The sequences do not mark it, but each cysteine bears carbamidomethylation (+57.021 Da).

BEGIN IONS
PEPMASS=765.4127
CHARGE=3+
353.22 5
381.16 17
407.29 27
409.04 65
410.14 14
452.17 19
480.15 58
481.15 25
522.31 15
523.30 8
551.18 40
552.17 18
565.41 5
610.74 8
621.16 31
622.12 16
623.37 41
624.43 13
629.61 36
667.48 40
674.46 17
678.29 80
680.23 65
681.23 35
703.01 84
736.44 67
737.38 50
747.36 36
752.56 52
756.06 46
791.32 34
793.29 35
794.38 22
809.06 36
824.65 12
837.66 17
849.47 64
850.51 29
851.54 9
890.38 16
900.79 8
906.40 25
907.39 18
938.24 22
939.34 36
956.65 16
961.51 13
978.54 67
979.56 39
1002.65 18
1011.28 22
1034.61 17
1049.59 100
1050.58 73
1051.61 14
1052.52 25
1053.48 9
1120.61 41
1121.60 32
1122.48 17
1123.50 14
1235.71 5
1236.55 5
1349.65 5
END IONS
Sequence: [+42.0106]-ALGVEQDLALPAIAVIGDQSSGK (speculative)
Neutral mass: 2293.216 Da
Peaks accounted for:
621.16: y6
678.29: y7
791.32: y8
890.38: y9
961.51: y10
956.65: y19^2
1034.61: y21^2
939.34: b9
1052.52: b10
610.74: b12^2
667.48: b13^2
703.01: b14^2
752.56: b15^2
809.06: b16^2
837.66: b17^2
1002.65: b20^2
622.12: y6 iso1
1053.48: b10 iso1

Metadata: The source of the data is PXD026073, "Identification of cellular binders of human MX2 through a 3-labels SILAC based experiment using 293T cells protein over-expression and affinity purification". The sample material stems from Homo sapiens. Sample conditions: strain: 293T; material: cell lysate; extract: streptavidin affinity purification. The digest was prepared with trypsin. MS/MS acquired on LTQ Orbitrap Velos. The fragment scans are low resolution (about ±0.5 m/z).